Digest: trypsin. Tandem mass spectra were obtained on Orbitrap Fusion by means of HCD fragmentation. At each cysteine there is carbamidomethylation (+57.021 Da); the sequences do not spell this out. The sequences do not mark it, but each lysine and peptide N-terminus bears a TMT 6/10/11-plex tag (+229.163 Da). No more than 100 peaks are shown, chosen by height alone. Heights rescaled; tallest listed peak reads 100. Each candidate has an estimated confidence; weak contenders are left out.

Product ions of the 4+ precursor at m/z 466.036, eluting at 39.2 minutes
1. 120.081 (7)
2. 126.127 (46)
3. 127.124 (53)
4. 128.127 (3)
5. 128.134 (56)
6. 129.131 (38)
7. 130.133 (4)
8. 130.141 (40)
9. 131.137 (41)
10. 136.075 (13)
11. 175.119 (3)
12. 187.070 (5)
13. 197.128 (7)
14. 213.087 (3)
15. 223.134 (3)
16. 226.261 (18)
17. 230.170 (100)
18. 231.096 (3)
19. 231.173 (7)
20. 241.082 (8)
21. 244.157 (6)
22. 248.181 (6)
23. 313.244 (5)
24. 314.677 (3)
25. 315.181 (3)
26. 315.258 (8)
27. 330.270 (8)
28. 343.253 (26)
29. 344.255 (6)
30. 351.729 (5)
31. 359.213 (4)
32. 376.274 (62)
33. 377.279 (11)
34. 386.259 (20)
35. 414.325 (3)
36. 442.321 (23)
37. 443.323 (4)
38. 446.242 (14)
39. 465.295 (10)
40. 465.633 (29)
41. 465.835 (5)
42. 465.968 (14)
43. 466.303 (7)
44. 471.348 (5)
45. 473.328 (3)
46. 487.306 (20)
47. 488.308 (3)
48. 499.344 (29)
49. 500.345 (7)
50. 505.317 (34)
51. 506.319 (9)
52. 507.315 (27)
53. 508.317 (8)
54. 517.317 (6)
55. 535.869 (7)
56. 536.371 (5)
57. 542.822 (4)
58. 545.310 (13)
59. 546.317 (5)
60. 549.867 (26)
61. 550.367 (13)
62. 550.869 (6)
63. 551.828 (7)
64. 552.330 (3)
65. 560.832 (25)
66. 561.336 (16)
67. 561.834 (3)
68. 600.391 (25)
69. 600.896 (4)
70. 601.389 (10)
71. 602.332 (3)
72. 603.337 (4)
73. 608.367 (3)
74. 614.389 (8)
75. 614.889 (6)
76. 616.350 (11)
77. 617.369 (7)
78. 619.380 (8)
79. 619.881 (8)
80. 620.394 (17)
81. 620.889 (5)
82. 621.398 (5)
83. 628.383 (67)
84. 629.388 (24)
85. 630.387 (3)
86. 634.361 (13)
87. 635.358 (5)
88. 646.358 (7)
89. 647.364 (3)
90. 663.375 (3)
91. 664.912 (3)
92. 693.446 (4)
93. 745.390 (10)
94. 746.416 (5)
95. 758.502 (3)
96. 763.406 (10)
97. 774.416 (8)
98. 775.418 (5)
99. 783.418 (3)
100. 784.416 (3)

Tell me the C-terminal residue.
K (lysine).

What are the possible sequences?
1) LVGEIKEEEK [firm]

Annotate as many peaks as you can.
126.127 [reporter ion], 127.124 [reporter ion], 128.127 [reporter ion], 128.134 [reporter ion], 129.131 [reporter ion], 130.133 [reporter ion], 130.141 [reporter ion], 131.137 [reporter ion], 187.070 [internal GE], 230.170 [cleaved tag], 231.173 [cleaved tag isotope], 244.157 [y2-H2O++], 315.258 [a1], 343.253 [b1], 344.255 [b1 isotope], 376.274 [y1], 377.279 [y1 isotope], 414.325 [a2], 442.321 [b2], 443.323 [b2 isotope], 471.348 [a3], 487.306 [y2-H2O], 488.308 [y2-H2O isotope], 499.344 [b3], 500.345 [b3 isotope], 505.317 [y2], 506.319 [y2 isotope], 549.867 [b6++], 550.367 [b6++ isotope], 550.869 [b6++ 2nd isotope], 551.828 [y5-H2O++], 552.330 [y5-H2O++ isotope], 560.832 [y5++], 561.336 [y5++ isotope], 561.834 [y5++ 2nd isotope], 600.391 [a4], 601.389 [a4 isotope], 608.367 [y6-H2O++], 614.389 [b7++], 614.889 [b7++ isotope], 616.350 [y3-H2O], 617.369 [y6++], 628.383 [b4], 629.388 [b4 isotope], 630.387 [b4 2nd isotope], 634.361 [y3], 745.390 [y4-H2O], 763.406 [y4]

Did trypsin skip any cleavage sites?
Missed cleavage count: 1; located after K6.